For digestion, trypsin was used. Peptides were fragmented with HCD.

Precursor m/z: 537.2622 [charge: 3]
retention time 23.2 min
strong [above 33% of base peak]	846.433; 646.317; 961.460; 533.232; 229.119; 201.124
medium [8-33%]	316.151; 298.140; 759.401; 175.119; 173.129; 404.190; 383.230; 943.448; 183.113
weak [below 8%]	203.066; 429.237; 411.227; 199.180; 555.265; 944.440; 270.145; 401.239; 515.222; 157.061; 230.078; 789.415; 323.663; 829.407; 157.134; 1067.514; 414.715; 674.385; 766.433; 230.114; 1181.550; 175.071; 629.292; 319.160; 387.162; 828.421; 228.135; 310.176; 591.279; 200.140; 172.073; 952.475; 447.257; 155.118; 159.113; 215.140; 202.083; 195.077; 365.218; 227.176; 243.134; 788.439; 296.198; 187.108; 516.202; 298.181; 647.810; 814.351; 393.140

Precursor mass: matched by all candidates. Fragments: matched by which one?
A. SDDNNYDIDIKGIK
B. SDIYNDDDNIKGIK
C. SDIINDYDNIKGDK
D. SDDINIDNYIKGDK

Choose C, SDIINDYDNIKGDK.

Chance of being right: 99%
Explained peaks: {"a2": 175.071, "b2": 203.066, "b3-H2O": 298.140, "b3": 316.151, "y3": 319.160, "NDY internal": 393.140, "a4": 401.239, "b4-H2O": 411.227, "b4": 429.237, "y4": 447.257, "y10++": 591.279, "b11++": 646.317, "y11++": 647.810, "y6": 674.385, "y7": 789.415, "y8": 952.475, "y9": 1067.514, "y10": 1181.550}
Further peaks fit a co-eluting peptide: IDSLLENDR, charge 2, m/z 537.78; its peaks: y1 175.119, b2 229.119, y3 404.190, y4 533.232, y6 759.401, y7 846.433, y8 961.460